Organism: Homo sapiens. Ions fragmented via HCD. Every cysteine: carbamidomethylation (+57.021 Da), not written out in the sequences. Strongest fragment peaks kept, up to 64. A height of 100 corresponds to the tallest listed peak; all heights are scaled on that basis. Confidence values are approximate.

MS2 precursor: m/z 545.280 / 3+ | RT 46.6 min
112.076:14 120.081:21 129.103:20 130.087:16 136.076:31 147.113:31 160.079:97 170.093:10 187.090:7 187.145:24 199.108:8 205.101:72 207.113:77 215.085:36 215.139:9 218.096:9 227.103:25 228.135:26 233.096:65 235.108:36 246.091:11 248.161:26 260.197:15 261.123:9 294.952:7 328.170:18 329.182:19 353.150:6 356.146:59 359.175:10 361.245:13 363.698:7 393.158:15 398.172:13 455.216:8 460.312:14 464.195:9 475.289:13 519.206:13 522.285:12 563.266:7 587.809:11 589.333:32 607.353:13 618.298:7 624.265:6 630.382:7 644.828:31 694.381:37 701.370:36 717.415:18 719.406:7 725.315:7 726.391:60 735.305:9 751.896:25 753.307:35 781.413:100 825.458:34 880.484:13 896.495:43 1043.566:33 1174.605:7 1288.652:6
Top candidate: MTINMFAVHNSQLK, probability 0.99
Molecular formula: C71H116N20O20S2 | Calculated monoisotopic mass: 1632.8116 Da | Share of listed intensity explained: 51% | Cleavages seen: 12 of 13 | Residues whose order the peaks leave open: S11-Q12
Peak labels: 120.081 [Imm-F], 129.103 [y1-H2O], 130.087 [y1-NH3], 147.113 [y1], 187.145 [TI-CO internal], 205.101 [a2], 215.085 [b2-H2O], 215.139 [TI internal], 218.096 [NM-CO internal], 228.135 [IN internal], 233.096 [b2], 246.091 [NM internal], 260.197 [y2], 328.170 [b3-H2O], 329.182 [TIN internal], 359.175 [INM internal], 363.698 [y6^2], 393.158 [NMF internal], 464.195 [NMFA internal], 475.289 [y4], 522.285 [y9^2], 587.809 [y10^2], 589.333 [y5], 644.828 [y11^2], 701.370 [y12^2], 726.391 [y6], 751.896 [y13^2], 825.458 [y7], 896.495 [y8], 1043.566 [y9], 1174.605 [y10], 1288.652 [y11]